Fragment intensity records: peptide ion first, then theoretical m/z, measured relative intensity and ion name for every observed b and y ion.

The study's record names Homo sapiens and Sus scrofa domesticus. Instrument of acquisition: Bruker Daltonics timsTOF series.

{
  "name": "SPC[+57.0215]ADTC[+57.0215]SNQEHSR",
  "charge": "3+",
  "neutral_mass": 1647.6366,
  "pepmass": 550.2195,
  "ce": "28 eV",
  "masses": [262.151,345.123,399.210,416.160,429.197,509.212,528.253,531.187,559.736,617.249,652.768,656.311,732.783,770.354,781.310,857.386,879.297,1017.417,1118.464,1233.491,1250.441],
  "heights": [0.55,0.64,0.35,0.34,0.17,0.71,0.69,0.73,0.40,1.00,0.77,0.51,0.94,0.13,0.63,0.63,0.43,0.35,0.52,0.48,0.06],
  "assignment": ["y2","b3","y3","b4","y7++","y8++","y4","b5","y9++","y10++","y11++","y5","y12++","y6","y13++","y7","b8","y8","y9","y10","b11"]
}

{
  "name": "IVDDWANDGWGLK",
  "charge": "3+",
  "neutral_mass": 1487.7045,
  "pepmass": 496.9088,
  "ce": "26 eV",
  "masses": [260.197,317.218,328.187,443.214,560.319,629.293,675.346,700.330,789.389,860.426],
  "heights": [0.72,0.45,0.63,0.58,0.91,0.10,0.60,0.62,1.00,0.40],
  "assignment": ["y2","y3","b3","b4","y5","b5","y6","b6","y7","y8"]
}

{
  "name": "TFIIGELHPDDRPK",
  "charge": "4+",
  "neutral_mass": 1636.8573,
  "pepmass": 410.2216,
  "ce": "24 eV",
  "masses": [258.150,400.267,432.720,489.262,515.294,582.294,630.321,638.836,695.378,727.373,864.432],
  "heights": [0.55,0.32,0.77,0.47,0.15,0.53,0.36,0.75,0.49,1.00,0.29],
  "assignment": ["y4++","y3","y7++","y8++","y4","y10++","y5","y11++","y12++","y6","y7"]
}

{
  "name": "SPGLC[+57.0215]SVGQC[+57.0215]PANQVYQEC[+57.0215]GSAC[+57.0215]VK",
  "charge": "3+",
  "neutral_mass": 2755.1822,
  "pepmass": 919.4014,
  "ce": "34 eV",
  "masses": [242.114,246.181,355.198,406.212,477.249,515.228,519.721,564.281,601.252,602.260,621.302,701.329,714.816,758.350,771.837,781.333,855.882,886.409,910.376,1028.438,1038.434,1046.439,1143.492,1201.498,1201.503,1214.529,1328.572],
  "heights": [0.49,0.64,0.82,0.91,0.86,0.56,0.95,0.54,0.85,0.88,0.33,0.72,0.65,0.62,1.00,0.56,0.55,0.51,0.42,0.88,0.42,0.47,0.32,0.60,0.46,0.32,0.43],
  "assignment": ["b3","y2","b4","y3","y4","b5","y9++","y5","y10++","b6","y6","b7","y12++","b8","y13++","y7","y15++","b9","y8","y18++","y9","b10","b11","y10","y21++","b12","b13"]
}

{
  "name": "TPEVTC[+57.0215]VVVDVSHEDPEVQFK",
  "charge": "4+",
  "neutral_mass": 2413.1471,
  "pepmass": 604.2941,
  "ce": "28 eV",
  "masses": [294.181,427.219,521.308,528.266,608.286,650.351,657.820,688.297,715.333,747.404,764.868,787.365,814.402,862.430,863.936,886.434,991.473,1215.564],
  "heights": [0.65,0.43,0.25,1.00,0.61,0.61,0.78,1.00,0.84,0.75,0.94,0.56,0.75,0.56,0.94,0.23,0.25,0.51],
  "assignment": ["y2","b4","y4","b5","y10++","y5","y11++","b6","y12++","y6","y13++","b7","y14++","y7","y15++","b8","y8","y10"]
}

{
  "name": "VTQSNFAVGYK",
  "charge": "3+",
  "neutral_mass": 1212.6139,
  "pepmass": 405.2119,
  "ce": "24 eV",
  "masses": [367.198,416.214,466.266,530.257,537.303,684.372,885.446,1013.505],
  "heights": [1.00,0.44,0.61,0.90,0.53,0.45,0.83,0.34],
  "assignment": ["y3","b4","y4","b5","y5","y6","y8","y9"]
}